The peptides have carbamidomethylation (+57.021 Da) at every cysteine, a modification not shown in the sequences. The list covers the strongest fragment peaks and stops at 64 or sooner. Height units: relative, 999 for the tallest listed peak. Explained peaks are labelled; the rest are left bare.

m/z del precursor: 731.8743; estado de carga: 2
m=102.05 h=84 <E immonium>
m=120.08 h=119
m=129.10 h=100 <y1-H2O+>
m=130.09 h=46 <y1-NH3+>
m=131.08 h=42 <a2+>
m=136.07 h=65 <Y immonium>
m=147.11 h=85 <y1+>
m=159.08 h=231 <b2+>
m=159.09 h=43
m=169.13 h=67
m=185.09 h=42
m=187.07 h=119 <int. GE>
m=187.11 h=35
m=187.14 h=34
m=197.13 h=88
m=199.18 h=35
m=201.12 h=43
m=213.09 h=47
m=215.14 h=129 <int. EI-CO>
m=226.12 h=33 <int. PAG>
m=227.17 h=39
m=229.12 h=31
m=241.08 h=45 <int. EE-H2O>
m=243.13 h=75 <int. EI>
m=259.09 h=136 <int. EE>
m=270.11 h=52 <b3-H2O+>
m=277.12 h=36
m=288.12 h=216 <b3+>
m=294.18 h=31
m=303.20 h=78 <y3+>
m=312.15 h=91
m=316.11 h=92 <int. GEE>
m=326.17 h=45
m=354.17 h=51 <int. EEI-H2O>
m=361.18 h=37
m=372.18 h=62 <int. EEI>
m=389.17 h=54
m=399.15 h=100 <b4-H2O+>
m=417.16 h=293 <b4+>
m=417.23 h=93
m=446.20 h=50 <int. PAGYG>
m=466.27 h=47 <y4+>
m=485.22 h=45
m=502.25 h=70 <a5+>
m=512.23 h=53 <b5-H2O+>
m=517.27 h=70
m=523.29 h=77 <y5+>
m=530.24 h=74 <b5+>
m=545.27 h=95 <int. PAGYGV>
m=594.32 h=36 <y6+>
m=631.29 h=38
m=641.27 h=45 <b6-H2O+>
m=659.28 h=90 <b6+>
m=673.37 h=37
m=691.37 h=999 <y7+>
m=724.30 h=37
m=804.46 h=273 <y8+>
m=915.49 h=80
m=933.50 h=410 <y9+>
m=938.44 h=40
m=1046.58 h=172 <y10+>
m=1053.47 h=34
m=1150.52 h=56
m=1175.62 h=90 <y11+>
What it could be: {"TGEEIQ[Deamidated]IPAGYGVK": "99%"}
Modifications: deamidation on Q6
Formula: C65H103N15O23
Share of listed intensity explained: 77%
Precursor neutral mass: 1461.734 Da
Stretches of unproven order: T1-G2, G12-V13

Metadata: Peptides were generated by digestion with trypsin. Data were collected with HCD fragmentation on Q Exactive Plus.